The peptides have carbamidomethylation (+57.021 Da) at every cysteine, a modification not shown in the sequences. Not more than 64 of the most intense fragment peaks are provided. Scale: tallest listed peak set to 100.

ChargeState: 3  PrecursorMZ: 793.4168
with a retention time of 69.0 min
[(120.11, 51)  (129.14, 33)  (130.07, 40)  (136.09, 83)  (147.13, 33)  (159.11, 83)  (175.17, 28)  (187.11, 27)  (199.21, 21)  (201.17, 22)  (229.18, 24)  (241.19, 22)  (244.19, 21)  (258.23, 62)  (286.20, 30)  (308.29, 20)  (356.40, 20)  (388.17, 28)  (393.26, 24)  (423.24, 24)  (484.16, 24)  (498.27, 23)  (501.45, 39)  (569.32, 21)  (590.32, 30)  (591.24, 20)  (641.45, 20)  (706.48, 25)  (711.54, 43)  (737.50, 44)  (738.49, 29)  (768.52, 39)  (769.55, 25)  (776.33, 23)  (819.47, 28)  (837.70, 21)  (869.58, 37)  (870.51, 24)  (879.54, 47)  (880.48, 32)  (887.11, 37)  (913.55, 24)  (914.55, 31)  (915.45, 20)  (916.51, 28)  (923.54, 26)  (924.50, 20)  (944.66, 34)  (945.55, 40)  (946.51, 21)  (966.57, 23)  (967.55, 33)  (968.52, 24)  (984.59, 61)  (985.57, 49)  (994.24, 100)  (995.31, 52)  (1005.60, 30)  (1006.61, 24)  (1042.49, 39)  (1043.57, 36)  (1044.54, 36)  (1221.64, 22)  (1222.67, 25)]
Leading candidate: KGGFTVFWADDGLDTGPILLQK
How sure: 0.99
Close rivals: none found
Molecular formula: C111H168N26O32 | Backbone bonds with an ion: 12 of 21 | Order not fixed by the main ion series: K1-T5, A9-G12, P17-I18, L20-Q21
Ions assigned: 120.11 imm. F | 129.14 y1-H2O+ | 147.13 y1+ | 159.11 imm. W | 356.40 y6++ | 388.17 y3+ | 501.45 y4+ | 590.32 b6+ | 641.45 b12++ | 711.54 y6+ | 737.50 b7+ | 768.52 y7+ | 769.55 y7+ 13C | 869.58 y8+ | 870.51 y8+ 13C | 923.54 b8+ | 924.50 b8+ 13C | 944.66 y17++ | 966.57 y9-H2O+ or a9+ | 984.59 y9+

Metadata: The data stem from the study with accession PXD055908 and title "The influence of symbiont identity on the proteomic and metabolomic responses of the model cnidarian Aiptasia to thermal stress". Material from Exaiptasia diaphana was analysed. Conditions of this sample: material: host tissue fraction (symbionts removed). The proteins were cleaved with trypsin. Fragmentation: HCD; instrument: Orbitrap Fusion Lumos. Fragments were measured at unit resolution, so match them within 0.5 m/z.